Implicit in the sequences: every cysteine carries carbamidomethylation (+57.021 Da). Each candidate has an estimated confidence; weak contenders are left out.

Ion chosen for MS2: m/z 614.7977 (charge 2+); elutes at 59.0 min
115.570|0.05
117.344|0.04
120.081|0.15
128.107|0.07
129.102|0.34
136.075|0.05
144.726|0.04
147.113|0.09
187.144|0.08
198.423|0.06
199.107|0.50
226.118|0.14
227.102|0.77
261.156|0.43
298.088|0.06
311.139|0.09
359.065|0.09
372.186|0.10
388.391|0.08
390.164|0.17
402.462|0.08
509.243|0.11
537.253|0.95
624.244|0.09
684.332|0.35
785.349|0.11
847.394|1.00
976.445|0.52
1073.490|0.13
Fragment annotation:
ion	m/z
Imm-F	120.081
a1	128.107
y1-H2O	129.102
Imm-Y	136.075
y1	147.113
int(PE-CO)	199.107
int(PE)	227.102
y2	261.156
int(YF)	311.139
y3-H2O	372.186
int(PEY)	390.164
y8++	537.253
y5	684.332
y6	847.394
y7	976.445
y8	1073.490
ID: [+42.0106]-LPEYFFENK (confidence 99%)
PTMs: acetylation on the N-terminus | Elemental formula: C60H81N11O17 | Calculated monoisotopic mass: 1227.5812 Da | From protein: Fanconi anemia group D2 protein (FANCD2, Q9BXW9) | Species: Homo sapiens

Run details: Sample species: Homo sapiens. Proteins were proteolysed with trypsin. Fragmentation by HCD.